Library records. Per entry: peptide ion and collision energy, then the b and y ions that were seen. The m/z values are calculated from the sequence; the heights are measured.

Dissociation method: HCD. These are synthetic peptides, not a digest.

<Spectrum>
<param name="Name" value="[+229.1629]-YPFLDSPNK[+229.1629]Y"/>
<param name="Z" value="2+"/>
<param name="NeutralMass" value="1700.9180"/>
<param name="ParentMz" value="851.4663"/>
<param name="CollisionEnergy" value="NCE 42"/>
<mz_array>1309.70 1212.65 1065.58 952.50 865.47 837.47 750.44 653.38 637.35 539.34 490.29 393.23</mz_array>
<intensity_array>15 5 8 21 30 56 60 9 16 22 11 100</intensity_array>
<label>"y9" "y8" "y7" "b6" "b5" "y5" "b4" "y3" "b3" "y2" "b2" "b1"</label>
</Spectrum>

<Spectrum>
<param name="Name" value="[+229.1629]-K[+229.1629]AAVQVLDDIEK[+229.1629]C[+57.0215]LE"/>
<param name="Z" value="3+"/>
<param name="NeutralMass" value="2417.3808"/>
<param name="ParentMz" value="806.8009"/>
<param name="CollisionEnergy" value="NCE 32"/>
<mz_array>1590.82 1462.77 1398.84 1363.70 1283.81 1250.61 1168.78 1135.59 1079.63 1055.70 1020.56 999.61 956.63 907.48 828.57 820.98 778.43 756.46 729.50 699.92 658.47 642.41 587.43 584.89 528.35 478.82 421.18 414.79 365.25 329.74 294.22 261.14 148.06</mz_array>
<intensity_array>2 5 2 15 1 22 2 14 1 5 11 7 8 23 8 13 20 14 6 61 2 38 3 40 82 100 4 26 20 4 2 2 1</intensity_array>
<label>"y11" "y10" "b9" "y9" "b8" "y8" "b7" "y7" "b13++" "b6" "y6" "b12++" "b5" "y5" "b4" "b11++" "y4" "b10++" "b3" "b9++" "b2" "b8++" "b1" "b7++" "b6++" "b5++" "y3" "b4++" "b3++" "b2++" "b1++" "y2" "y1"</label>
</Spectrum>

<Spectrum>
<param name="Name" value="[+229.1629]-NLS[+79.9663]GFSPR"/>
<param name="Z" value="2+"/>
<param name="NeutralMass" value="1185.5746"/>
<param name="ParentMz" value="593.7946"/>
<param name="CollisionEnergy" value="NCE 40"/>
<mz_array>563.29 506.27 457.30 359.20 344.21 272.17 175.12</mz_array>
<intensity_array>33 8 25 28 100 87 75</intensity_array>
<label>"y5" "y4" "b2" "y3" "b1" "y2" "y1"</label>
</Spectrum>

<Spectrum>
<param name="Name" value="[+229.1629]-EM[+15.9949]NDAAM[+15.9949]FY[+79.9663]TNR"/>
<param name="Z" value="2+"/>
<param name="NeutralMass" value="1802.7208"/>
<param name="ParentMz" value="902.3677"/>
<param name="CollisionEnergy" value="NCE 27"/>
<mz_array>1629.62 1414.53 1298.49 1171.50 1069.42 1024.43 998.38 927.34 877.39 806.36 780.31 735.32 633.24 620.29 506.25 390.21 359.21 289.16 175.12</mz_array>
<intensity_array>7 7 6 8 77 11 12 9 20 20 14 100 8 7 8 9 42 13 37</intensity_array>
<label>"b11" "b9" "y10" "b8" "y8" "b7" "y7" "y6" "b6" "b5" "y5" "b4" "y4" "b3" "b2" "y3" "b1" "y2" "y1"</label>
</Spectrum>

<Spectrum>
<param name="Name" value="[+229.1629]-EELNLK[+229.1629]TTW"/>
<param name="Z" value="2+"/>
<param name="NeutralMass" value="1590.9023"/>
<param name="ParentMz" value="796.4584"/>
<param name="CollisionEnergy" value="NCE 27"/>
<mz_array>1233.70 1104.66 991.58 877.53 828.47 764.45 715.38 694.41 643.89 601.34 593.37 488.26 359.21 205.10</mz_array>
<intensity_array>21 23 22 10 20 26 22 100 49 23 62 36 27 7</intensity_array>
<label>"y8" "y7" "y6" "y5" "b5" "y4" "b4" "b8++" "b7++" "b3" "b6++" "b2" "b1" "y1"</label>
</Spectrum>

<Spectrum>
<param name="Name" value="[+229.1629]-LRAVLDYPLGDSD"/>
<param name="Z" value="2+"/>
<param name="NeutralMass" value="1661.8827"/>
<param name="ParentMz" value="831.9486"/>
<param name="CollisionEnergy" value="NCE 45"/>
<mz_array>1060.64 897.57 782.54 669.46 603.26 579.35 570.39 530.82 499.36 449.29 343.25 221.08 134.04</mz_array>
<intensity_array>4 63 6 6 2 7 4 7 7 100 8 14 4</intensity_array>
<label>"b7" "b6" "b5" "b4" "y6" "b8++" "b3" "b7++" "b2" "b6++" "b1" "y2" "y1"</label>
</Spectrum>

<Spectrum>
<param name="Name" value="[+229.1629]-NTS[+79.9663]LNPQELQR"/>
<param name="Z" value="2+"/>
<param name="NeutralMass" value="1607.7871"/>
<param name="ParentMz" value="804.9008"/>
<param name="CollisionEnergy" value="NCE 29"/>
<mz_array>1434.68 1064.50 997.54 884.46 839.39 770.42 673.36 545.30 445.26 416.26 344.21 303.18 175.12</mz_array>
<intensity_array>4 6 39 35 41 100 9 11 29 36 45 11 45</intensity_array>
<label>"b10" "b7" "y8" "y7" "b5" "y6" "y5" "y4" "b2" "y3" "b1" "y2" "y1"</label>
</Spectrum>

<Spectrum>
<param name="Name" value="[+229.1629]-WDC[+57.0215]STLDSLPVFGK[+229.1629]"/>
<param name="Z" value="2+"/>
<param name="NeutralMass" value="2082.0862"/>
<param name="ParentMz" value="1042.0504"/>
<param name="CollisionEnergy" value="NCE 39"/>
<mz_array>1650.80 1503.74 1404.67 1307.61 1305.76 1194.53 1107.50 1091.63 992.47 976.60 889.57 879.39 778.34 776.49 691.31 679.43 580.37 531.28 433.30 416.25 376.28</mz_array>
<intensity_array>4 3 3 19 3 31 51 8 12 24 10 19 12 100 12 5 51 53 44 20 38</intensity_array>
<label>"b12" "b11" "b10" "b9" "y10" "b8" "b7" "y8" "b6" "y7" "y6" "b5" "b4" "y5" "b3" "y4" "y3" "b2" "y2" "b1" "y1"</label>
</Spectrum>

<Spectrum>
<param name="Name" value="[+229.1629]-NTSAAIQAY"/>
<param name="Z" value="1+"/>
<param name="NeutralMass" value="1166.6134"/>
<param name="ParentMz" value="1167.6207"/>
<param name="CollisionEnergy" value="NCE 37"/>
<mz_array>986.55 915.51 787.45 674.37 603.33 532.29 445.26 344.21 182.08</mz_array>
<intensity_array>2 16 27 100 87 51 21 25 2</intensity_array>
<label>"b8" "b7" "b6" "b5" "b4" "b3" "b2" "b1" "y1"</label>
</Spectrum>